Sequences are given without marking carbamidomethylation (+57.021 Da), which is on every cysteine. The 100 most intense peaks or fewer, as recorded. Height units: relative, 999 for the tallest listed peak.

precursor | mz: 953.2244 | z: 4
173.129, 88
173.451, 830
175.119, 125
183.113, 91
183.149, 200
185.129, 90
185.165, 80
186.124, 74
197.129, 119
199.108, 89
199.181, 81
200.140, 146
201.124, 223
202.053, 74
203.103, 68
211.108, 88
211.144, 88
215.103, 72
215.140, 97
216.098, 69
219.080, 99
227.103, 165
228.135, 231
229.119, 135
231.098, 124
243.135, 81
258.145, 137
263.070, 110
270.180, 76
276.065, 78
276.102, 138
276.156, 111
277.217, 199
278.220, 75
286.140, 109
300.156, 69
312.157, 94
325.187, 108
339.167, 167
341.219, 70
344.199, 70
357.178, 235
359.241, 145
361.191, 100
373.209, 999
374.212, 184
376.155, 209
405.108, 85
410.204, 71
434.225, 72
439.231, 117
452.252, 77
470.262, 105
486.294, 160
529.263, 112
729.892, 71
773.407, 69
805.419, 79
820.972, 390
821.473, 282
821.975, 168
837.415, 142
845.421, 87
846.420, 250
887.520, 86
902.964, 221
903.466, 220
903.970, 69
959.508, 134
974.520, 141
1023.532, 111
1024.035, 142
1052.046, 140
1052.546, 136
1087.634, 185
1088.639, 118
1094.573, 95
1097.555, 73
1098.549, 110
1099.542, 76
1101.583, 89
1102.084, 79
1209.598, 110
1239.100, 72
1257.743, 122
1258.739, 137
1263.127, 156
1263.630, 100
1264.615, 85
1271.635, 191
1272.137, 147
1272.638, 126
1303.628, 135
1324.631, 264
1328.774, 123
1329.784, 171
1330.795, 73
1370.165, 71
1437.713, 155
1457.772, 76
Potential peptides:
  VGIVGIGHVGSHCALSM(ox)LLQGVCDEMVLM(ox)DIIPEK, fairly confident
Modifications: oxidation on M17 and oxidation on M29; Chemical formula: C163H273N43O51S5; Precursor mass error: -0.2 ppm; Protein match: L-lactate dehydrogenase (ldh, Q8RED8); Taxon: Fusobacterium nucleatum; Precursor neutral mass: 3808.868 Da; Residues the ladder does not order: V1-I3, V4-L15, S16-M17, C23-D24, M26-V27, L28-I31, E34-K35
What each peak is: int GIG = 228.135; y2-18 = 258.145; b3 = 270.180; y2 = 276.156; int MVL = 344.199; y3 = 373.209; int M(ox)LL = 374.212; int LM(ox)D = 376.155; int CDE = 405.108; y4 = 486.294; b17-18^2 = 837.415; b17^2 = 846.420; b18^2 = 902.964; b18^2 13C = 903.466; b18^2 13C2 = 903.970; b19^2 = 959.508; y8 = 974.520; b20^2 = 1023.532; b20^2 13C = 1024.035; b21^2 = 1052.046; b21^2 13C = 1052.546; b22^2 = 1101.583; b22^2 13C = 1102.084; b24^2 = 1239.100; b25^2 = 1303.628; b15 = 1457.772

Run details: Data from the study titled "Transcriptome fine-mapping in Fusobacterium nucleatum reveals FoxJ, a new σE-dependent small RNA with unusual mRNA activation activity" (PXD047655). Sampled organism(s): Fusobacterium nucleatum subsp. nucleatum ATCC 23726. Experimental condition: strain: ATCC 23726; material: cells; genome: NZ_CP028109.1. The proteins had been digested by trypsin. The instrument was Orbitrap Fusion, and the fragmentation method was HCD.